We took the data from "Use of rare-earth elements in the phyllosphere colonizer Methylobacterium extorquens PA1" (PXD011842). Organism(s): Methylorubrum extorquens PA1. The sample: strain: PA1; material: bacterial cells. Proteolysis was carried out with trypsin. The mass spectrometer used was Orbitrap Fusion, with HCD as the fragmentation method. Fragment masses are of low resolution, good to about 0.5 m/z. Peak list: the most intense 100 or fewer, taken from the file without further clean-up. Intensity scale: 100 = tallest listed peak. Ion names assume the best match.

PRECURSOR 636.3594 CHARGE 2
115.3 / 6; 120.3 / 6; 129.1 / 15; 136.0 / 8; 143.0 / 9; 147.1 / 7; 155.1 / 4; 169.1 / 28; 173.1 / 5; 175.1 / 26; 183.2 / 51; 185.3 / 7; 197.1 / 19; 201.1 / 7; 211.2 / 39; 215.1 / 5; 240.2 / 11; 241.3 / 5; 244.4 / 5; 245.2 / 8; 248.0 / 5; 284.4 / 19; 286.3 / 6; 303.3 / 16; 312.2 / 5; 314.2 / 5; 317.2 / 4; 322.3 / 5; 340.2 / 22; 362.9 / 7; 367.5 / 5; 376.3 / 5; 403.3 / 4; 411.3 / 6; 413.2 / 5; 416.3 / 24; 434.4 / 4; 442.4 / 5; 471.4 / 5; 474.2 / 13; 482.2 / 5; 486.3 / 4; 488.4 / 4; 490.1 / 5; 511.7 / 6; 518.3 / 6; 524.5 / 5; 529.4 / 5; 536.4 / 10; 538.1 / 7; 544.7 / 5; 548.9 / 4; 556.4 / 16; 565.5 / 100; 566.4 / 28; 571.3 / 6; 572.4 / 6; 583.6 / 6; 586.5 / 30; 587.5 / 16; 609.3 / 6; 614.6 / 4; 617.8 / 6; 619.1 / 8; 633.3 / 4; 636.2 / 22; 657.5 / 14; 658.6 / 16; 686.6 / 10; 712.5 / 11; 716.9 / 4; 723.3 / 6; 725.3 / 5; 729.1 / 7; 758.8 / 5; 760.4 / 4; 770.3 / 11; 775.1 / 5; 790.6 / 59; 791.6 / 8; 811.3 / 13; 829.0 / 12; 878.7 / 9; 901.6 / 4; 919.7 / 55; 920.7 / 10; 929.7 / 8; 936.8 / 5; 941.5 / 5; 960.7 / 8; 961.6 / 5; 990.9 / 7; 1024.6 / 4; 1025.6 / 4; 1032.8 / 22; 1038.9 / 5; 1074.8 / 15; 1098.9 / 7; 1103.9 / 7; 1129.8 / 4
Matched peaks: 175.1 -> y1 +R, 303.3 -> y2 +Q, 416.3 -> y3 +L, 529.4 -> y4 +L, 586.5 -> y5 +G, 790.6 -> y7 +GF, 919.7 -> y8 +E, 1032.8 -> y9 +L, 1129.8 -> y10 +P, 565.5 -> y10^2+, 143.0 -> b2 +AA, 240.2 -> b3 +P, 482.2 -> b5 +LE, 686.6 -> b7 +GF, 286.3 -> y2-NH3, 901.6 -> y8-H2O, 115.3 -> a2, 120.3 -> imm(F), 791.6 -> y7 iso1, 920.7 -> y8 iso1
Likeliest peptide: AAPLEGFGLLQR, secure
Mods: none | Molecular formula: C58H94N16O16 | Precursor error: +0.7 ppm | Share of listed intensity explained: 36% | Cleavages seen: 9 of 11 | Source protein: Glucan biosynthesis protein D (BK022_23800, A0A1S1NVQ3) | Protein positions: 355-366 | Measured neutral mass: 1270.704 Da | Residues the ladder does not order: G6-F7